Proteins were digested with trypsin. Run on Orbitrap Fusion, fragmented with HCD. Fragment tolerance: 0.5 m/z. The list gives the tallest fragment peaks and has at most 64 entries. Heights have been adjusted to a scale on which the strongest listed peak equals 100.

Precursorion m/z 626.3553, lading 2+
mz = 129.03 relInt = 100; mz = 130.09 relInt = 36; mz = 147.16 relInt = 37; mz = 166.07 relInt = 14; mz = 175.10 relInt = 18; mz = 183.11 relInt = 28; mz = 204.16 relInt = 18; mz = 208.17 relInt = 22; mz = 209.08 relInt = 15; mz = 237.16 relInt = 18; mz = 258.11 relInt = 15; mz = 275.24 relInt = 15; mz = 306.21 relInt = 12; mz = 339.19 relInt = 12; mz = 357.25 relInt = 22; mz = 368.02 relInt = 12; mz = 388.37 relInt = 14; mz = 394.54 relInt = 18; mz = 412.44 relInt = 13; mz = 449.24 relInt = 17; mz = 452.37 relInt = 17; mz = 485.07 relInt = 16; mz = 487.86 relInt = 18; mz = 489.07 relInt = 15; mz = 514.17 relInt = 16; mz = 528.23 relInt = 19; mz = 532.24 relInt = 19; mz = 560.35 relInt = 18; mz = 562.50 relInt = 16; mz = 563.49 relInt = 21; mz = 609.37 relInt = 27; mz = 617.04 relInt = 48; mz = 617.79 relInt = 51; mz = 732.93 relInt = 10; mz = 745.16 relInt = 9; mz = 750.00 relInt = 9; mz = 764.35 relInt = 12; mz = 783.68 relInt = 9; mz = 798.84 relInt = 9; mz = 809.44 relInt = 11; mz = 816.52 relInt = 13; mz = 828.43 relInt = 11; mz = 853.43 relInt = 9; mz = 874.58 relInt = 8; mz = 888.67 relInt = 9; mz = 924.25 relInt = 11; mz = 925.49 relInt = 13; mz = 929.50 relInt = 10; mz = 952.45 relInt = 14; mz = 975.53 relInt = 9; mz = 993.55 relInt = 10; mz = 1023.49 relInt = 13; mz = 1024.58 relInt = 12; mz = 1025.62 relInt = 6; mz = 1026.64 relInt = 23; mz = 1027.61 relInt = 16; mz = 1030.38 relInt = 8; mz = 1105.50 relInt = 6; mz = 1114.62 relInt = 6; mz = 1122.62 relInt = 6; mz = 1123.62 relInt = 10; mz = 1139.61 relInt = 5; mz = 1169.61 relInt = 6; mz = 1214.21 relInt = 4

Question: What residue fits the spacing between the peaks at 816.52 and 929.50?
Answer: Gap of 112.98 observed, consistent with residue mass 113.08 for leucine or isoleucine (L/I).

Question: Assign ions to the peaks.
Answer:
147.16,y1 +K
204.16,y2 +G
275.24,y3 +A
388.37,y4 +L
560.35,y6 +AT
816.52,y8 +QQ
929.50,y9 +L
1026.64,y10 +P
514.17,y10++
1123.62,y11 +P
562.50,y11++
1105.50,b11
129.03,y1-H2O
258.11,y3-NH3
208.17,b2-H2O
306.21,b3-NH3
617.79,precursor-H2O++
1027.61,y10 M+1

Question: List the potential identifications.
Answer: QPPLQQATLAGK
Estimated probability: 99%

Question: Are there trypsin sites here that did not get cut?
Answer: Zero.

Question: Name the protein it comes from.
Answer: Nuclear pore complex protein Nup98-Nup96 (nup98l.L, A0A8J1MAR3), residues 899 to 910 (other genes whose proteins hold it: 1).